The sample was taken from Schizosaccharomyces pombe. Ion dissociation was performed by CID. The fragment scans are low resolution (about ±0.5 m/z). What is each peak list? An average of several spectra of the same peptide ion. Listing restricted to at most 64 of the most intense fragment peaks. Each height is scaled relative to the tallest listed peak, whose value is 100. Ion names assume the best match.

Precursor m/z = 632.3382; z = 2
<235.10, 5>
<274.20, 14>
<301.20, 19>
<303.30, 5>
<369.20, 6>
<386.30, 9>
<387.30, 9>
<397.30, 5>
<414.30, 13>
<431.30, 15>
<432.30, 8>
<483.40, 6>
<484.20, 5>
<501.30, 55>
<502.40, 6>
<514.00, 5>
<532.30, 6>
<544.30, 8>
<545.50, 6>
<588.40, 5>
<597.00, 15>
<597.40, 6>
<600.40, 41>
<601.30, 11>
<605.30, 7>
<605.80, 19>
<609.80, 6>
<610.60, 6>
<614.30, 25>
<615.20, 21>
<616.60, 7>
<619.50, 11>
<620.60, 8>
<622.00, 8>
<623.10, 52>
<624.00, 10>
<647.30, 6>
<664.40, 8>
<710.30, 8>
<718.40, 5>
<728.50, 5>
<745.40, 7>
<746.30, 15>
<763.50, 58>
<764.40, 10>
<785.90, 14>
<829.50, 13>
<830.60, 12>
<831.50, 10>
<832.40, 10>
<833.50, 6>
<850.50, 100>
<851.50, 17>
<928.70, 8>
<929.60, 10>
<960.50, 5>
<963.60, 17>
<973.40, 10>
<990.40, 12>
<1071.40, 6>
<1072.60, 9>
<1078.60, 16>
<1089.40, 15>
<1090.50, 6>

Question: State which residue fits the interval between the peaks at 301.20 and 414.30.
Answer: Peak-to-peak difference 113.10; matches leucine or isoleucine (L/I), residue mass 113.08.

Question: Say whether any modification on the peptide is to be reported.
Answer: No reportable modification.

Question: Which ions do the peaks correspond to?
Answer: [(274.20, "y2"), (301.20, "b3"), (369.20, "y3-H2O"), (386.30, "a4"), (387.30, "y3"), (397.30, "b4-NH3"), (414.30, "b4"), (501.30, "y4 or b5"), (597.00, "y10(2+)"), (600.40, "y5"), (601.30, "y5 M+1"), (623.10, "p-H2O(2+)"), (647.30, "b6-NH3"), (664.40, "b6"), (745.40, "b7-H2O"), (763.50, "y6"), (764.40, "y6 M+1"), (850.50, "y7"), (851.50, "y7 M+1"), (963.60, "y8"), (973.40, "b9-NH3"), (990.40, "b9"), (1072.60, "b10-NH3"), (1078.60, "y9")]

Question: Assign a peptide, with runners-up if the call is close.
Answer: {"ANDLSYVNLVR": 0.99}

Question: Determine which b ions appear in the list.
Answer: b3, b4, b6 and b9.